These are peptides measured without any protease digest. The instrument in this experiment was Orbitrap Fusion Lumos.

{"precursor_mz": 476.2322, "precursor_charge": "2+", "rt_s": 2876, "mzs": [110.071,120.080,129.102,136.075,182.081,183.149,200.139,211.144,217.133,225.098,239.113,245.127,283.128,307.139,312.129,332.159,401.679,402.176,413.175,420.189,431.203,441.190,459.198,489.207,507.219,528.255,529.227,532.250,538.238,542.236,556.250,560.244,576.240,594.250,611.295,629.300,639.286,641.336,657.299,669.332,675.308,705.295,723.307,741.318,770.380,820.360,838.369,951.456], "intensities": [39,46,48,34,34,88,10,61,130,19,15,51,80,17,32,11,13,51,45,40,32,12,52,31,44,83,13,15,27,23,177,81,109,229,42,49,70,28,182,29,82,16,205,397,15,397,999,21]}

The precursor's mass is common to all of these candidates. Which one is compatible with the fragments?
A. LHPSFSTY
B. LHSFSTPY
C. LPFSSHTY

C (LPFSSHTY).

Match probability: 99%
Peak identities:
110.071 imm(H)
120.080 imm(F)
136.075 imm(Y)
182.081 y(1)
183.149 a(2)
211.144 b(2)
217.133 internal PF-CO
225.098 internal SH
239.113 internal HT
245.127 internal PF
283.128 y(2)
312.129 internal SSH
332.159 internal PFS
402.176 y(3)-H2O
413.175 internal SSHT
420.189 y(3)
459.198 internal FSSH
489.207 y(4)-H2O
507.219 y(4)
556.250 internal PFSSH
576.240 y(5)-H2O
594.250 y(5)
641.336 a(6)
657.299 internal PFSSHT
669.332 b(6)
723.307 y(6)-H2O
741.318 y(6)
770.380 b(7)
820.360 y(7)-H2O
838.369 y(7)
951.456 parent